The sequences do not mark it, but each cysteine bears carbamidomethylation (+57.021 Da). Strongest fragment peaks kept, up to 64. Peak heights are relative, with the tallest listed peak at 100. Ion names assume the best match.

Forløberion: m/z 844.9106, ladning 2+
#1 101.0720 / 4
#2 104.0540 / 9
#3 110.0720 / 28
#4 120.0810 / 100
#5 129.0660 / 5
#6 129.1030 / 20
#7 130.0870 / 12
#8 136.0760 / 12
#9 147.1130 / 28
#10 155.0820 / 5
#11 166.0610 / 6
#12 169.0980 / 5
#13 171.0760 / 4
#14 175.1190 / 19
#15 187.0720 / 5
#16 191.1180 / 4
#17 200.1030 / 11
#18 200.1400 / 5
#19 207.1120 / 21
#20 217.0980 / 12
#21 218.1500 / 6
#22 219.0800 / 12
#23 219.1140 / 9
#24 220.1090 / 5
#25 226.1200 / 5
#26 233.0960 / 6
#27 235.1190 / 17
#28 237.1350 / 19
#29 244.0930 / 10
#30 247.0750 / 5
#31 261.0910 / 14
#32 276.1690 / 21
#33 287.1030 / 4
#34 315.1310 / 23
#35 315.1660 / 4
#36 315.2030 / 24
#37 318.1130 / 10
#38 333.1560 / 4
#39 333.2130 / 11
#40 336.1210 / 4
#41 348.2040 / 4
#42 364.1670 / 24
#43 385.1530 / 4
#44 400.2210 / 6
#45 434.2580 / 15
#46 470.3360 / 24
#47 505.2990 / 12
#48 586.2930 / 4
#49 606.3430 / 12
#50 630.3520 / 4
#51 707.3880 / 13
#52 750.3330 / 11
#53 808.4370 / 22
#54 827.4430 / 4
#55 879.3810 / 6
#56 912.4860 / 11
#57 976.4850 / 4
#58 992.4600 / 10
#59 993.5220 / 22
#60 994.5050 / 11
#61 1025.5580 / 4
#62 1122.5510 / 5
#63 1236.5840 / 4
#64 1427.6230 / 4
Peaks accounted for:
101.0720,imm. Q
120.0810,imm. F
129.1030,y1-18
130.0870,y1-17
147.1130,y1
187.0720,int(EG)
191.1180,int(FA-28)
207.1120,a2
217.0980,b2-18
219.1140,int(FA)
244.0930,int(NE)
315.1310,int(ANE)
315.2030,y3-18
333.1560,int(FAN)
333.2130,y3
364.1670,b3-18
434.2580,y4
505.2990,y5
606.3430,y6
707.3880,y7
808.4370,y8
976.4850,y10-17
993.5220,y10
1122.5510,y11
1236.5840,y12
Best match: FSFANEGQTTTATSVK
Match probability: 0.99
Mods: none
Elemental formula: C73H113N19O27
Calculated monoisotopic mass: 1687.8053 Da
Error: +0.8 ppm
Bonds covered: 10 of 15
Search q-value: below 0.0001
Organism: Neurospora crassa

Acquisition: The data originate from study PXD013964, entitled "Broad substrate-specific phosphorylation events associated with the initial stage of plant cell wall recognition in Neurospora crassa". The sample comes from Neurospora crassa. Conditions of this sample: strain: FGSC 2489; genotype: wild type; medium: Vogel's salts, pre-grown on 2% sucrose; treatment: cellobiose; dose: 0.5%; time: 2 minute. The proteins had been digested by trypsin. The instrument was Q Exactive.